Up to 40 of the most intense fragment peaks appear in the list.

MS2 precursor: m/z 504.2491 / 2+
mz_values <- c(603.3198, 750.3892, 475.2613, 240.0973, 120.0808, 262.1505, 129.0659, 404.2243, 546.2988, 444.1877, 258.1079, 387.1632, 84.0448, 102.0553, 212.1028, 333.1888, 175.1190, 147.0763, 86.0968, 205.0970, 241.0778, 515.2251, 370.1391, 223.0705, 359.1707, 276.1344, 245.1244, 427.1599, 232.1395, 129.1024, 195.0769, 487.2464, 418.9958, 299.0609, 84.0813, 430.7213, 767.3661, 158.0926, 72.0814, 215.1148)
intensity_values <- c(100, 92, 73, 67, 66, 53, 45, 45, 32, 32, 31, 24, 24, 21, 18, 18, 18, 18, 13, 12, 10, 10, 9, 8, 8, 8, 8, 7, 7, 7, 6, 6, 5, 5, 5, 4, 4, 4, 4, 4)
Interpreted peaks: 84.0448 is imm. E-H2O | 102.0553 is a(1) | 120.0808 is imm. F | 129.0659 is int GA | 158.0926 is y(1)-NH3 | 175.1190 is y(1) | 205.0970 is int FG | 215.1148 is y(2)-NH3 | 232.1395 is y(2) | 240.0973 is b(2)-H2O | 258.1079 is b(2) | 276.1344 is int QF | 333.1888 is y(3) | 387.1632 is b(3)-H2O | 404.2243 is y(4) | 430.7213 is y(9)-H2O²⁺ | 444.1877 is b(4)-H2O | 475.2613 is y(5) | 515.2251 is b(5)-H2O | 546.2988 is y(6) | 603.3198 is y(7) | 750.3892 is y(8)
Possible peptides:
#1 EQFGAAATGR (almost certain)
Calculated mass: 1006.4832 Da; Error: +0.4 ppm; Explained intensity: 79%; Backbone bonds with an ion: 8 of 9; From protein: Superoxide dismutase (BATR1942_10825, A0ABM5LYY9); Residues: 117-126; Taxon: Bacillus atrophaeus; Observed mass: 1006.484 Da; Order not shown by the fragments: E1-Q2

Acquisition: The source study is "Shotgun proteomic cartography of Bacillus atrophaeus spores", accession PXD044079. The sample is from Bacillus atrophaeus ATCC 9372. Sample details: strain: ATCC 9372; material: spores; extract: SDS-PAGE single band, trypsin digest. Protease: trypsin. The spectra were recorded on Q Exactive HF.